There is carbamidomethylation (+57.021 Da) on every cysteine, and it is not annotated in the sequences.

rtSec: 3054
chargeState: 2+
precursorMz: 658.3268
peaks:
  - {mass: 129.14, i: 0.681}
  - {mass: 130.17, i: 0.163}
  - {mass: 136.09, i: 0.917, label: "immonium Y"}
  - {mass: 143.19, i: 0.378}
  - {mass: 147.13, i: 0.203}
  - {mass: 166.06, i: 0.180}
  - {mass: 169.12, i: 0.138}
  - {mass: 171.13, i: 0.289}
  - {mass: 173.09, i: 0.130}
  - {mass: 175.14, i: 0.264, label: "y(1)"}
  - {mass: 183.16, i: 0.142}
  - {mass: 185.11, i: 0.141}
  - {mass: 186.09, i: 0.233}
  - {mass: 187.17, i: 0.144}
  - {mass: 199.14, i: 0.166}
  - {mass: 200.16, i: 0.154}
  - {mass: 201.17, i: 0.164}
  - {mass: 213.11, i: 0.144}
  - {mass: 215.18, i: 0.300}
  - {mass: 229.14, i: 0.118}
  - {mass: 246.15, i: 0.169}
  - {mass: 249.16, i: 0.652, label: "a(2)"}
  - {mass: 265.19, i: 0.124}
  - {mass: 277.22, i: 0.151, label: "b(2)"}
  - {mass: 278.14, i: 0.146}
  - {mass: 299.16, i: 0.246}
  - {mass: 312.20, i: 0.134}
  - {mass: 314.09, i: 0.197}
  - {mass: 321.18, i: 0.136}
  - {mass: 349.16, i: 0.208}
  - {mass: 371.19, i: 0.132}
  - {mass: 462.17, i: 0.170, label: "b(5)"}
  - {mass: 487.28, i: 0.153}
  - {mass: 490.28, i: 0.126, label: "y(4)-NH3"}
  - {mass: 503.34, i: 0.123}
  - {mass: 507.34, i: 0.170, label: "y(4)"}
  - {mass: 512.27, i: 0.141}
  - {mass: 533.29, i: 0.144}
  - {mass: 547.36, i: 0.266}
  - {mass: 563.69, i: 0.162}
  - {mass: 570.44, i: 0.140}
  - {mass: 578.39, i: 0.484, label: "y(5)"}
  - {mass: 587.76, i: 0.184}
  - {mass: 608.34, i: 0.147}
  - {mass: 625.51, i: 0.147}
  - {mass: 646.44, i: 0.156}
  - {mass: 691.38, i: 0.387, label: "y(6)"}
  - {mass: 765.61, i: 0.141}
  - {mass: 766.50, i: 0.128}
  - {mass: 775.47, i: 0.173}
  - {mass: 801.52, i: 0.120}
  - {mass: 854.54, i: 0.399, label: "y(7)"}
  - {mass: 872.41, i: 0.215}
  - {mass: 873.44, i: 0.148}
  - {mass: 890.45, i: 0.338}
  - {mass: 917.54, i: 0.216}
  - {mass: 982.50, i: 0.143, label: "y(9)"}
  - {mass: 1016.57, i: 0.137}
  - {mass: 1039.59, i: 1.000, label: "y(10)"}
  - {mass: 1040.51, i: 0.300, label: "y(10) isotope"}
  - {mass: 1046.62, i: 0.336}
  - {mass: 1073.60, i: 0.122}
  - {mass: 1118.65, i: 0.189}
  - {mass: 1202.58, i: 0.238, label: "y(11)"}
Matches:
- IYGGAYIAMNSR - 99%
Molecular formula: C58H90N16O17S
Mass error: -0.0 ppm
Organism: Mycolicibacterium smegmatis

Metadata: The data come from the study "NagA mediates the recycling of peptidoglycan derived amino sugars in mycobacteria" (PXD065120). The sample is from Mycolicibacterium smegmatis. Recorded for this sample: material: whole cells; medium: Middlebrook 7H9; time: mid-exponential phase (OD600 0.8); genotype: wild type. Proteolysis: trypsin. Data were collected on Orbitrap Fusion. MS2 resolution: low (0.5 m/z tolerance).